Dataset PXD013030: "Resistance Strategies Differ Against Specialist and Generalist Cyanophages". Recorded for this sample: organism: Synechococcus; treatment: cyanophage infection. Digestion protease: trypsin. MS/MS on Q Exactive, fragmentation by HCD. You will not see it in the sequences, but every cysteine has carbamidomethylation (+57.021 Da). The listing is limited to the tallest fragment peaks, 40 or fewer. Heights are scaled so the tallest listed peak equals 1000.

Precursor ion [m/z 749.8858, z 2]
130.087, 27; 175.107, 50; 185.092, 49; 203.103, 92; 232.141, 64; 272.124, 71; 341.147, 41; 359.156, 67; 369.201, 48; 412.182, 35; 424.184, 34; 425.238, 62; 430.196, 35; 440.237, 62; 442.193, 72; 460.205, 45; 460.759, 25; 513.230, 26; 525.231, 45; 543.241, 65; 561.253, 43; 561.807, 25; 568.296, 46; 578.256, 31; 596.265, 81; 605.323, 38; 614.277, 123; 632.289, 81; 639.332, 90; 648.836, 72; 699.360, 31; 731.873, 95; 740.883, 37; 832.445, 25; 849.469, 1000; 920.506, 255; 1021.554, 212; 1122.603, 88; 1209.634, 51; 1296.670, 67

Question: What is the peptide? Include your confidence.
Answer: {"TTSSTTAPIAQAHGR": 0.99}

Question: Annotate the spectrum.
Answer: a2 175.107, b2-H2O 185.092, b2 203.103, y2 232.141, b3-H2O 272.124, b4-H2O 359.156, y3 369.201, y8²⁺ 425.238, y4 440.237, b5-H2O 460.205, y9²⁺ 460.759, b6-H2O 561.253, y11²⁺ 561.807, y5 568.296, y12²⁺ 605.323, b7-H2O 632.289, y6 639.332, y13²⁺ 648.836, y14²⁺ 699.360, precursor-H2O²⁺ 740.883, y8-NH3 832.445, y8 849.469, y9 920.506, y10 1021.554, y11 1122.603, y12 1209.634, y13 1296.670

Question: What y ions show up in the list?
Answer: y2, y3, y4, y5, y6, y8, y9, y10, y11, y12, y13 and y14.